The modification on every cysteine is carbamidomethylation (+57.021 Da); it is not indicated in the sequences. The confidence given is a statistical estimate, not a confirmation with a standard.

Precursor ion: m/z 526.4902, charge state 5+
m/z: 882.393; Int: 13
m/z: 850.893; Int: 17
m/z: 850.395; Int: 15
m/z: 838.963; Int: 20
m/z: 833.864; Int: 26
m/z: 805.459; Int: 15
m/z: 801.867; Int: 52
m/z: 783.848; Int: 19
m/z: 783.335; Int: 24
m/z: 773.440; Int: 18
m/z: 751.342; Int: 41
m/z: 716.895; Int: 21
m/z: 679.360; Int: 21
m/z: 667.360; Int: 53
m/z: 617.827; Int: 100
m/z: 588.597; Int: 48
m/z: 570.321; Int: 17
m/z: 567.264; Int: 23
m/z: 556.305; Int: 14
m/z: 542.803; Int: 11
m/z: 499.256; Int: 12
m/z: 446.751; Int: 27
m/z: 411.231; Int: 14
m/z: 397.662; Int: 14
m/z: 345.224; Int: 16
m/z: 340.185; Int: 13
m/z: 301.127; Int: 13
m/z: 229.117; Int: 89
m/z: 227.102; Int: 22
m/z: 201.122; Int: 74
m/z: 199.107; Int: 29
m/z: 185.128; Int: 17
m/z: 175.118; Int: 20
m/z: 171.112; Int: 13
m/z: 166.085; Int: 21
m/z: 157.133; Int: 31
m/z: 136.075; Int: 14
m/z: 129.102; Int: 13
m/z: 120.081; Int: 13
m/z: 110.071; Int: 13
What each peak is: 175.118 is y1; 345.224 is y3; 446.751 is y7^2; 617.827 is y11^2; 667.360 is y12^2; 716.895 is y13^2; 773.440 is y14^2; 838.963 is y15^2; 185.128 is b2; 157.133 is a2; 340.185 is int(PEL); 110.071 is H immonium; 136.075 is Y immonium
Candidate: IAPELYHKMLVVGGIDRVYEIGR
Est. probability: 90%
Precursor mass error: -4.2 ppm; Intensity explained: 35%; Backbone bonds with an ion: 9 of 22; Observed mass: 2627.415 Da

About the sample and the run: Organism: Homo sapiens. Protease used: trypsin. Fragmented using HCD.